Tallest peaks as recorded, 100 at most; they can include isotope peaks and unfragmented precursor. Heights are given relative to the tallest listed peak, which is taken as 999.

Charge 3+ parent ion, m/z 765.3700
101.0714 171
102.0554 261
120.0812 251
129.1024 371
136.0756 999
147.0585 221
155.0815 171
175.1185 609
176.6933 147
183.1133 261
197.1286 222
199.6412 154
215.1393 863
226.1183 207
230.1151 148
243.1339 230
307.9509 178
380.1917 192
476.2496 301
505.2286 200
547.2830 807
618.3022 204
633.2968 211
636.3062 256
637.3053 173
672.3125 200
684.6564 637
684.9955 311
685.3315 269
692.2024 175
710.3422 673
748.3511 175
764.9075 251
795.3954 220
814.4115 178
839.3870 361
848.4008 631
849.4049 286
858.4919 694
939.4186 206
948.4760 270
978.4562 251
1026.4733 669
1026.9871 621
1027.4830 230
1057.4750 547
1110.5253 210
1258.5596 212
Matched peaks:
* 175.1185 = y1 +R
* 476.2496 = y4 +SVD
* 547.2830 = y5 +A
* 710.3422 = y6 +Y
* 839.3870 = y7 +E
* 1057.4750 = y9 +FA
* 1026.4733 = y19^2+
* 684.6564 = y19^3+
* 243.1339 = b2 +EL
* 230.1151 = y4-NH3^2+
* 102.0554 = a1
* 215.1393 = a2
* 155.0815 = PG internal
* 226.1183 = PQ internal
* 380.1917 = PGPQ internal
* 101.0714 = imm Q
* 120.0812 = imm F
* 136.0756 = imm Y
* 684.9955 = y19^3+ isotope
* 685.3315 = y19^3+ 2nd isotope
Sequence: ELPGPQTEGKAEFAEYASVDR
Certainty: probable, 90%
Elemental formula: C100H152N26O36
Monoisotopic mass: 2293.0863 Da
Error: +0.8 ppm
Explained intensity: 54%
Cleavages seen: 7 of 20
Source protein: Phosphoprotein associated with glycosphingolipid-enriched microdomains 1 (PAG1, Q9NWQ8)

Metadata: Sample: Homo sapiens. The sample: material: peripheral blood mononuclear cells; treatment: inflammatory stimulation plus dexamethasone; extract: nuclear proteins; method: Q Exactive LC-MS/MS. The protein sample was treated with trypsin for digestion. How were the ions fragmented? By HCD.